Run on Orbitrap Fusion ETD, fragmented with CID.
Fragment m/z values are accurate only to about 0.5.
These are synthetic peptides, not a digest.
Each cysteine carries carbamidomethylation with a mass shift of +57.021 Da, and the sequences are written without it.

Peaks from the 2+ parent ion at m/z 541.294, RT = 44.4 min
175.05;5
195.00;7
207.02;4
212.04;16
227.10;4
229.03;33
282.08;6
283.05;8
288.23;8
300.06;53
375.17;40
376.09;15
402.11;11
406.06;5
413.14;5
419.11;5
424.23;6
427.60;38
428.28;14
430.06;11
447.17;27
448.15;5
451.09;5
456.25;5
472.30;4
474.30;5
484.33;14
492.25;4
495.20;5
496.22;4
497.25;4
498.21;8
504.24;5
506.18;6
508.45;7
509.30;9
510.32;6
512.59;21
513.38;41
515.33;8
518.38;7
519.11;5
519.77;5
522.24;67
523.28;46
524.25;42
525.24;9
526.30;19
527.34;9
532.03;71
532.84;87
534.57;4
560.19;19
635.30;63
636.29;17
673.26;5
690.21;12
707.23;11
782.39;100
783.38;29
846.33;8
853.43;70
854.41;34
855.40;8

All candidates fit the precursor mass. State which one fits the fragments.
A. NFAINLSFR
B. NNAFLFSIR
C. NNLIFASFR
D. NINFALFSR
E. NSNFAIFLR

Answer: B, NNAFLFSIR.

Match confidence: confident
Matched peaks: 175.05 = y(1) +R, 288.23 = y(2) +I, 375.17 = y(3) +S, 522.24 = y(4) +F, 635.30 = y(5) +L, 782.39 = y(6) +F, 853.43 = y(7) +A, 484.33 = y(8)++ +N, 229.03 = b(2) +NN, 300.06 = b(3) +A, 447.17 = b(4) +F, 560.19 = b(5) +L, 707.23 = b(6) +F, 504.24 = y(4)-H2O, 212.04 = b(2)-NH3, 282.08 = b(3)-H2O, 283.05 = b(3)-NH3, 430.06 = b(4)-NH3, 690.21 = b(6)-NH3, 419.11 = a(4), 532.03 = prec-H2O++, 376.09 = y(3) isotope, 448.15 = b(4) isotope, 636.29 = y(5) isotope, 783.38 = y(6) isotope, 854.41 = y(7) isotope